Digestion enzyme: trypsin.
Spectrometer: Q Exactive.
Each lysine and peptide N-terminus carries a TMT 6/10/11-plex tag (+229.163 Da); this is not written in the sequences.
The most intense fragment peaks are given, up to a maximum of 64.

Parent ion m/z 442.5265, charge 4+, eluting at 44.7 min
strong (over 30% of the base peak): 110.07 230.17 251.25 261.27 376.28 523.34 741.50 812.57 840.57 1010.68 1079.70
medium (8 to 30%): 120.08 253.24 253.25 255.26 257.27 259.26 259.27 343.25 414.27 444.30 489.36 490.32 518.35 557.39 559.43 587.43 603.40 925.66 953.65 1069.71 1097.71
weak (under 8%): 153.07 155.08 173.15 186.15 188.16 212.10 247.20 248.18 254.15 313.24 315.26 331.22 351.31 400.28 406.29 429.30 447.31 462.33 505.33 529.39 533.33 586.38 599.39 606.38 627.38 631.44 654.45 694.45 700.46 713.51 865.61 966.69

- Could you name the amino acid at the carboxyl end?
  Lysine, symbol K.

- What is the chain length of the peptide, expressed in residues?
  A total of 10 residues.

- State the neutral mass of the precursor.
  Multiplying (m/z − 1.00728) by 4 gives a neutral mass of 1766.077 Da.

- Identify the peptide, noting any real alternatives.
  KPGVIGSM[Oxidation]FK
Probability: 99%

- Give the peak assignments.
  - 812.57: a4
- 230.17: tag ion
- 840.57: b4
- 376.28: y1
- 741.50: b3
- 1010.68: b6
- 523.34: y2
- 1079.70: b7-H2O
- 953.65: b5
- 587.43: b1
- 925.66: a5
- 559.43: a1
- 120.08: F immonium
- 1069.71: a7
- 1097.71: b7
- 606.38: y3-CH4SO
- 713.51: a3
- 254.15: internal PGV
- 505.33: y2-H2O